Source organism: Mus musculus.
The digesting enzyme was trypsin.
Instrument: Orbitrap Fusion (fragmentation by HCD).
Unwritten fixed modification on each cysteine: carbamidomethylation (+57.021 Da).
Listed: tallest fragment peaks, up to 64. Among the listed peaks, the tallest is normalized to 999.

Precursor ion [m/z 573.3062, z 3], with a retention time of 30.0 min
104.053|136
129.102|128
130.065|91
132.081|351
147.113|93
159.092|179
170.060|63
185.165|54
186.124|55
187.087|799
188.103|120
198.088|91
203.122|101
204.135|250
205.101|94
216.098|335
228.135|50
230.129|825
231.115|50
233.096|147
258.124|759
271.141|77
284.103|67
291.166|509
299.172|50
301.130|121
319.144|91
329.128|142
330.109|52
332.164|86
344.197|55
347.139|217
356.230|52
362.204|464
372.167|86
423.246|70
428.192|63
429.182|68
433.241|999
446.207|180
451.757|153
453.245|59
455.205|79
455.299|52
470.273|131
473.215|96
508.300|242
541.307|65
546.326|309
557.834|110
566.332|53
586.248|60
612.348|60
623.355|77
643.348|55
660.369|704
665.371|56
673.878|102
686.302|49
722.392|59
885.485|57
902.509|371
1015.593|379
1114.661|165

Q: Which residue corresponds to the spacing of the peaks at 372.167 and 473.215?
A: Spacing 101.048 -> threonine (T), residue mass 101.048.

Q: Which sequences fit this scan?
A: AWNTMVLK[GG]NIAASGK (confidence 0.99)

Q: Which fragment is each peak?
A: {"147.113": "y(1)", "204.135": "y(2)", "291.166": "y(3)", "362.204": "y(4)", "433.241": "y(5)", "546.326": "y(6)", "660.369": "y(7)", "902.509": "y(8)", "451.757": "y(8)^2", "1015.593": "y(9)", "508.300": "y(9)^2", "1114.661": "y(10)", "557.834": "y(10)^2", "623.355": "y(11)^2", "673.878": "y(12)^2", "258.124": "b(2)", "372.167": "b(3)", "473.215": "b(4)", "129.102": "y(1)-H2O", "186.124": "y(2)-H2O", "344.197": "y(4)-H2O", "885.485": "y(8)-NH3", "665.371": "y(12)-NH3^2", "722.392": "y(13)-NH3^2", "455.205": "b(4)-H2O", "586.248": "b(5)-H2O", "686.302": "b(6)-NH3", "230.129": "a(2)", "188.103": "int NT-CO", "198.088": "int NT-H2O", "203.122": "int MV-CO", "205.101": "int TM-CO", "216.098": "int NT", "228.135": "int NI", "231.115": "int MV", "233.096": "int TM", "299.172": "int NIA", "301.130": "int WN", "329.128": "int NTM-H2O", "332.164": "int TMV", "347.139": "int NTM", "356.230": "int LK[GG]", "446.207": "int NTMV", "455.299": "int VLK[GG]", "470.273": "int LK[GG]N", "541.307": "int K[GG]NIA", "104.053": "immonium M", "159.092": "immonium W"}

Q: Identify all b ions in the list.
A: b2, b3 and b4.

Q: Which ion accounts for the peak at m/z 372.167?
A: The peak at m/z 372.167 is the ion b(3), which here means the first 3 residues (AWN), charge 1+.

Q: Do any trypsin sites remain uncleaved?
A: The peptide contains none.

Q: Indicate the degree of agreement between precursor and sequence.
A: The m/z should be 573.3067 in theory, so the error is -0.8 ppm.